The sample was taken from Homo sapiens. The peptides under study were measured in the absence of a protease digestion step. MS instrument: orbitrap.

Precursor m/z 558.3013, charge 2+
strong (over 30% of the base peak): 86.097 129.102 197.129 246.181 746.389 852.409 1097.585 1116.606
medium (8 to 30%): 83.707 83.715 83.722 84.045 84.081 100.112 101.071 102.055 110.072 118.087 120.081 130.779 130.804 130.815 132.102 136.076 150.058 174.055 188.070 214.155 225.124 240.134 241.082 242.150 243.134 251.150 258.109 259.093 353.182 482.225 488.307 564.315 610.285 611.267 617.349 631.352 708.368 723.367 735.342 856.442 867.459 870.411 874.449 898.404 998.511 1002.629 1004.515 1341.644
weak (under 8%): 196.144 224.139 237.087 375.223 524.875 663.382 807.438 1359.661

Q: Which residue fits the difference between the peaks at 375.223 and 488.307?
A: A difference of 113.084 is observed; it matches leucine or isoleucine (L/I), residue mass 113.084.

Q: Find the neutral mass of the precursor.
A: The m/z less the proton mass (1.00728), all multiplied by 2, is 1114.588 Da.

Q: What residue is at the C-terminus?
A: V (valine).

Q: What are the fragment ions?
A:
- imm(L/I), 86.097
- y2, 246.181
- b7-H2O, 852.409
- y6, 746.389
- imm(K-NH3), 84.081
- a1, 101.071
- imm(E-H2O), 84.045
- b3-NH3, 353.182
- a2, 214.155
- y7-H2O, 856.442
- y7, 874.449
- b6-H2O, 723.367
- b2, 242.150
- b4-NH3, 482.225
- b8, 998.511
- b5-H2O, 610.285
- imm(E), 102.055
- y5, 617.349
- b2-NH3, 225.124
- b7, 870.411
- y4, 488.307
- y1, 118.087
- b5-NH3, 611.267
- b2-H2O, 224.139
- y3, 375.223

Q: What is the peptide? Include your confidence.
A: QLQEELEKV
Chance of being right: 99%